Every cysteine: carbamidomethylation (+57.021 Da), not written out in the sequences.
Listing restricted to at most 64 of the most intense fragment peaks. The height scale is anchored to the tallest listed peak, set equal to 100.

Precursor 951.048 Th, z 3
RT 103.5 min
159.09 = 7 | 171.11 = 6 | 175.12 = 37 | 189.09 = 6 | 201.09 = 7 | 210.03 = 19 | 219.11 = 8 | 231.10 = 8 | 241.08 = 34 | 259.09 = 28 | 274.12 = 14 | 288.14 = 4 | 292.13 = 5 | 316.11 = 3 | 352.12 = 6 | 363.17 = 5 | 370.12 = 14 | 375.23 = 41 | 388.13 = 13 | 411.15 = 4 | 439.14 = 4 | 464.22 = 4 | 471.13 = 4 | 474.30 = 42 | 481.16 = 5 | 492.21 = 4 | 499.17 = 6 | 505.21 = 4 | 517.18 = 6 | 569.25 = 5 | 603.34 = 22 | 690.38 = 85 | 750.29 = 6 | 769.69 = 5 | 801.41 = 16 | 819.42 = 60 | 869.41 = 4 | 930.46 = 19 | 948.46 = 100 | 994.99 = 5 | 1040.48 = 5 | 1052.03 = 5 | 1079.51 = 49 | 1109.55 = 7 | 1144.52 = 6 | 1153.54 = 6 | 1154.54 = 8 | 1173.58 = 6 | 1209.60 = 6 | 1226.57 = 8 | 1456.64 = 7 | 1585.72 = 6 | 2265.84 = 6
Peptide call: GSFAEEEEEEEEDDFMEESEVTVR, probability 99%
Mods: none; Elemental formula: C117H171N27O54S; Cleavages seen: 14 of 23; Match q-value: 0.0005; Taxon: Salmo salar; Order not fixed by the main ion series: G1-F3, T22-V23
Peak assignments: 948.46 [y8], 690.38 [y6], 819.42 [y7], 1079.51 [y9], 474.30 [y4], 375.23 [y3], 175.12 [y1], 241.08 [int. EE-H2O], 259.09 [int. EE], 603.34 [y5], 930.46 [y8-H2O], 801.41 [y7-H2O], 274.12 [b3-H2O], 219.11 [int. FA], 231.10 [int. EE-CO], 1226.57 [y10], 1456.64 [y12], 201.09 [int. AE], 750.29 [b7], 517.18 [int. EEEE], 363.17 [b4], 292.13 [b3], 492.21 [b5], 464.22 [a5]

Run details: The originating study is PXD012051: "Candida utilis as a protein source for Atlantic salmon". Organism of origin: Salmo salar. The proteins had been digested by trypsin. The experiment used Q Exactive as its mass spectrometer.